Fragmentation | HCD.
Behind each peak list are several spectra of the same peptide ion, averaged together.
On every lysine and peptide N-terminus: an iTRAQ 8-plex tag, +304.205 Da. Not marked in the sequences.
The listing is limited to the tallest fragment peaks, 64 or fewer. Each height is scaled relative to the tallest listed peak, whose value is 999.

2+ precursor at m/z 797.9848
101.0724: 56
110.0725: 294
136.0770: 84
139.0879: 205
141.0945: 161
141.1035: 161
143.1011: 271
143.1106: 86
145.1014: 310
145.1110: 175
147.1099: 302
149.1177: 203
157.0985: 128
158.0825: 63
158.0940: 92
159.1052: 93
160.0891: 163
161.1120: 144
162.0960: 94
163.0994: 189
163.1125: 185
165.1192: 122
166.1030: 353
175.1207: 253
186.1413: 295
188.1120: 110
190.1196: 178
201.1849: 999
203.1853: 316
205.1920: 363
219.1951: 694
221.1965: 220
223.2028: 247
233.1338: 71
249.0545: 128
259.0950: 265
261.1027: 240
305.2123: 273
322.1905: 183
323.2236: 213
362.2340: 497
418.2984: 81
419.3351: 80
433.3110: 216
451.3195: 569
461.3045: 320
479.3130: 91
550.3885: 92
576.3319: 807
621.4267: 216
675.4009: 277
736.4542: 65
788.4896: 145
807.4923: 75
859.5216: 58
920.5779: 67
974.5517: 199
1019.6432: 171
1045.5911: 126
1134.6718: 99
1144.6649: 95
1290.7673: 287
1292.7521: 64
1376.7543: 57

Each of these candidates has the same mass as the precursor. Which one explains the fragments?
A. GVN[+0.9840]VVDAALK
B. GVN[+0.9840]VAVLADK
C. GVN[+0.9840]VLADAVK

Answer: C

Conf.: confident, 99%
Interpreted peaks:
305.2123  cleaved tag
362.2340  b1
433.3110  a2
451.3195  y1
461.3045  b2
550.3885  y2
576.3319  b3
621.4267  y3
675.4009  b4
736.4542  y4
788.4896  b5
807.4923  y5
859.5216  b6
920.5779  y6
974.5517  b7
1019.6432  y7
1045.5911  b8
1134.6718  y8
1144.6649  b9